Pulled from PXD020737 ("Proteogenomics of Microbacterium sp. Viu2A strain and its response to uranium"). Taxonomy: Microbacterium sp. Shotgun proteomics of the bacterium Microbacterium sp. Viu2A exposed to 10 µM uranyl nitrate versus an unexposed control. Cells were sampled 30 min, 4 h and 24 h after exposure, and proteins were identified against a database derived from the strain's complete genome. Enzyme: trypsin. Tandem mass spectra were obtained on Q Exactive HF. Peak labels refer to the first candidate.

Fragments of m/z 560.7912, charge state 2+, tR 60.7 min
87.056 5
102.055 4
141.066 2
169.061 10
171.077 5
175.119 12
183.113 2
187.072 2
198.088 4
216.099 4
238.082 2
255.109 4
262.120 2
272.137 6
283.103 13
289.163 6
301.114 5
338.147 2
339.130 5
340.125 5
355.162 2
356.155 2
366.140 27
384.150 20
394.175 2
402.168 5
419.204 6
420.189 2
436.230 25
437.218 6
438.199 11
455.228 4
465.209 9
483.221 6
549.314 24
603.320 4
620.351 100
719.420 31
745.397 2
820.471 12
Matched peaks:
mz,ion
87.056,immonium N
102.055,a1
169.061,b2-H2O
175.119,y1
187.072,b2
198.088,internal NT-H2O
216.099,internal NT
262.120,internal FN
272.137,y2-NH3
283.103,b3-H2O
289.163,y2
301.114,b3
384.150,b4-H2O
419.204,y3-NH3
436.230,y3
483.221,b5-H2O
549.314,y4
603.320,y5-NH3
620.351,y5
719.420,y6
820.471,y7
Peptide matches: {"EGNTVAIFNR": "99%"}
Monoisotopic mass: 1119.5673 Da
Mass error: +0.5 ppm
Intensity explained: 75%
Bonds covered: 8 of 9
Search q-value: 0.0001
Stretches of unproven order: E1-G2